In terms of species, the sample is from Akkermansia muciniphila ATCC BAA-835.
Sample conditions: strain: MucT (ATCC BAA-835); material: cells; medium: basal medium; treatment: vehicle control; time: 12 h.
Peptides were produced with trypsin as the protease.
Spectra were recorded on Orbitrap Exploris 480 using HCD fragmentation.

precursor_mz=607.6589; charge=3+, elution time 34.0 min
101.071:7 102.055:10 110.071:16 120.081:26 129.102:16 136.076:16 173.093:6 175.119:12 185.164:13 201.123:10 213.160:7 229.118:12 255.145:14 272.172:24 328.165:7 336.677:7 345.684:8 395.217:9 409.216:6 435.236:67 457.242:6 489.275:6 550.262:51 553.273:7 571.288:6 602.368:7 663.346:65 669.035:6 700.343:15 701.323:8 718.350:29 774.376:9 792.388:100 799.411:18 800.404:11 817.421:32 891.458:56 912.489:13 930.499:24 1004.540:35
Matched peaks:
y1 +R: 175.12
y2 +P: 272.17
y3 +Y: 435.24
y4 +D: 550.26
y5 +L: 663.35
y6 +E: 792.39
y7 +V: 891.46
y8 +L: 1004.54
b4: 457.24
b5 +N: 571.29
b6 +F: 718.35
b7 +V: 817.42
b7++: 409.22
b8 +L: 930.50
y2-NH3: 255.15
y6-H2O: 774.38
b5-H2O: 553.27
b6-H2O: 700.34
b6-NH3: 701.32
b7-H2O: 799.41
b8-H2O: 912.49
a1: 102.06
a2: 173.09
internal-VL-CO: 185.16
internal-VE-CO: 201.12
internal-VL: 213.16
internal-VE: 229.12
immonium Q: 101.07
immonium F: 120.08
immonium Y: 136.08
Match: EAQKNFVLVELDYPR
Estimated confidence: almost certain, 99%
Alternative assignments: none
Mods: none; Formula: C83H129N21O25; Calculated mass: 1819.9468 Da; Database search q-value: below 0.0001; Source protein: Thioredoxin domain (Amuc_0147, B2ULU7); Protein's organism: Akkermansia muciniphila; Measured neutral mass: 1819.955 Da; Stretches of unproven order: E1-K4